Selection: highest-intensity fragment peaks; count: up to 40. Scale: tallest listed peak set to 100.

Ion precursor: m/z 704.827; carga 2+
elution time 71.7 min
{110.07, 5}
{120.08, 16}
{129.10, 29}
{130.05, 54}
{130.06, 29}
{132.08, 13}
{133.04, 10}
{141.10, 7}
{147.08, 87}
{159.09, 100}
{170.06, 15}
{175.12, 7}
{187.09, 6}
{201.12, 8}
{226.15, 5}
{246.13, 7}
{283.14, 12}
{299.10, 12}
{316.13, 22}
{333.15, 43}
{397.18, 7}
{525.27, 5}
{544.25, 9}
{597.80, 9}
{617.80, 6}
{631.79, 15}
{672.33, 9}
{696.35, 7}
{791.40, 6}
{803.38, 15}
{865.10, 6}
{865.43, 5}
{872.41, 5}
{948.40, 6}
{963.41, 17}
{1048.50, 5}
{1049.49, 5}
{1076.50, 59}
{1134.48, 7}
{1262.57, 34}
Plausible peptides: {"KPGQNFMC[Carbamidomethyl]LWQ": "confident, 99%"}
PTMs: carbamidomethylation on C8
Formula: C63H93N17O16S2
Share of listed intensity explained: 72%
Bonds covered: 7 of 10
Source protein: AT-rich interactive domain-containing protein 2 (ARID2, Q68CP9)
Location: 1627-1637
Residues the ladder does not order: K1-P2, G3-N5
Peak annotations:
{110.07, 5} "n/a"
{120.08, 16} "immonium F"
{129.10, 29} "n/a"
{130.05, 54} "y1-NH3"
{130.06, 29} "n/a"
{132.08, 13} "n/a"
{133.04, 10} "immonium C(cam)"
{141.10, 7} "n/a"
{147.08, 87} "y1"
{159.09, 100} "immonium W"
{170.06, 15} "n/a"
{175.12, 7} "n/a"
{187.09, 6} "n/a"
{201.12, 8} "n/a"
{226.15, 5} "b2"
{246.13, 7} "n/a"
{283.14, 12} "internal PGQ"
{299.10, 12} "n/a"
{316.13, 22} "y2-NH3"
{333.15, 43} "y2"
{397.18, 7} "internal PGQN"
{525.27, 5} "b5"
{544.25, 9} "internal PGQNF"
{597.80, 9} "n/a"
{617.80, 6} "n/a"
{631.79, 15} "b10++"
{672.33, 9} "b6"
{696.35, 7} "n/a"
{791.40, 6} "n/a"
{803.38, 15} "b7"
{865.10, 6} "n/a"
{865.43, 5} "n/a"
{872.41, 5} "n/a"
{948.40, 6} "n/a"
{963.41, 17} "b8"
{1048.50, 5} "a9"
{1049.49, 5} "n/a"
{1076.50, 59} "b9"
{1134.48, 7} "n/a"
{1262.57, 34} "b10"

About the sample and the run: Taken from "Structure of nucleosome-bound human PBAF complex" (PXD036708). Sample: Homo sapiens. Conditions of this sample: strain: Expi293F; material: purified recombinant PBAF complex bound to acetylated nucleosome; treatment: DSS cross-linking with ADP-BeF3. The proteins underwent trypsin digestion. Instrument: Q Exactive, HCD.